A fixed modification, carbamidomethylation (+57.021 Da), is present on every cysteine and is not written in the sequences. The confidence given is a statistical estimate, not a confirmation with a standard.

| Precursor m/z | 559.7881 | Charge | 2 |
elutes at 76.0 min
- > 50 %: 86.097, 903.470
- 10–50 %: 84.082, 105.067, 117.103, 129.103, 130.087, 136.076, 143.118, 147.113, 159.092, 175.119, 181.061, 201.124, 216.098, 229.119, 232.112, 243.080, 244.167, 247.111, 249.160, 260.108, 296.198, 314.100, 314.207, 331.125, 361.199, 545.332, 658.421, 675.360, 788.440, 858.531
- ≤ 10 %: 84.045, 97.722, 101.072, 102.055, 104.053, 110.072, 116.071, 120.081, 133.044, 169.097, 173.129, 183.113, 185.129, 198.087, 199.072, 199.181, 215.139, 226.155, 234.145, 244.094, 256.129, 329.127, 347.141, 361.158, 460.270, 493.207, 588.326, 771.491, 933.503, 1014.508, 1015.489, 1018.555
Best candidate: SQDLSQVWR 99%
Modifications: none; Chemical formula: C48H75N15O16; Error: +9.0 ppm; Matched intensity: 39%; Cleavages seen: 7 of 8; From protein: Succinate-semialdehyde dehydrogenase (NEMVEDRAFT_v1g162370, A7RT61); Taxon: Nematostella vectensis
Ions assigned: 175.119: y1 +R | 361.199: y2 +W | 460.270: y3 +V | 588.326: y4 +Q | 675.360: y5 +S | 788.440: y6 +L | 903.470: y7 +D | 216.098: b2 +SQ | 331.125: b3 +D | 1014.508: y8-17 | 198.087: b2-18 | 199.072: b2-17 | 314.100: b3-17 | 84.045: imm Q-17 | 86.097: imm L/I | 101.072: imm Q | 159.092: imm W

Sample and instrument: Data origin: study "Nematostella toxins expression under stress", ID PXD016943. Organism(s): Nematostella vectensis. Protease used: trypsin. Mass spectrometer: Q Exactive. Fragmentation method: HCD.